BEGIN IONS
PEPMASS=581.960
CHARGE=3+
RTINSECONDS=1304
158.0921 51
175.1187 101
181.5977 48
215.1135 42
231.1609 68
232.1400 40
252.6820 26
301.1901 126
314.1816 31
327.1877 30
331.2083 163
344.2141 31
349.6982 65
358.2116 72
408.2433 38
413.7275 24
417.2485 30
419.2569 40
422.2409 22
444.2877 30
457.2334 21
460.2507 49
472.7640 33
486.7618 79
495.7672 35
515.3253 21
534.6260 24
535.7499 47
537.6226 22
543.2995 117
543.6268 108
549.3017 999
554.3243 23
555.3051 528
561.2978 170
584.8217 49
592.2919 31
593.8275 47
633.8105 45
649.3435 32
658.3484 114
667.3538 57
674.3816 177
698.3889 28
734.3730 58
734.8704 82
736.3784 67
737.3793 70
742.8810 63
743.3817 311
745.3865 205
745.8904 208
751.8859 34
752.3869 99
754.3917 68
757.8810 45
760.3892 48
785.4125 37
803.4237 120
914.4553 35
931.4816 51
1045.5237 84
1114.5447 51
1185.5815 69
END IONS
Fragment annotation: 175.1187 (y1 +R); 232.1400 (y2 +G); 331.2083 (y3 +V); 460.2507 (y4 +E); 561.2978 (y5 +T); 674.3816 (y6 +L); 803.4237 (y7 +E); 931.4816 (y8 +Q); 1045.5237 (y9 +N); 231.1609 (b1++ +[TMTpro]-R); 535.7499 (b6++); 592.2919 (b7++ +L); 158.0921 (y1-NH3); 215.1135 (y2-NH3); 314.1816 (y3-NH3); 785.4125 (y7-H2O); 914.4553 (y8-NH3); 1114.5447 (y10-H3PO4); 1185.5815 (y11-H3PO4); 515.3253 (b2-NH3); 301.1901 (b3-H3PO4++); 358.2116 (b4-H3PO4++); 422.2409 (b5-H3PO4++); 486.7618 (b6-H3PO4++); 543.2995 (b7-H3PO4++); 593.8275 (b8-H3PO4++); 633.8105 (b8-H2O++); 658.3484 (b9-H3PO4++); 549.3017 (parent-H3PO4+++)
Best match: [TMTpro]-RAS[Phospho]NQELTEVGR
Probability correct: 99%
Chemical formula: C62[13C]7H120N21[15N]2O27P; Share of listed intensity explained: 53%; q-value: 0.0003; Protein: Kinesin-like protein KIF13A (Kif13a, Q9EQW7); Position in protein: 1598-1609; Protein's organism: Mus musculus; Precursor neutral mass: 1742.858 Da; Order taken from the database: A2-S3

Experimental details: Origin (species): Mus musculus. The sample: strain: Collaborative Cross strains (mixed in multiplex); material: heart; treatment: fasted 6 hours; extract: Fe-NTA phosphopeptide enrichment; multiplexed samples: male and female mice of 58 Collaborative Cross strains plus pooled reference. Cleaved with trypsin. Note that fragmentation was by HCD.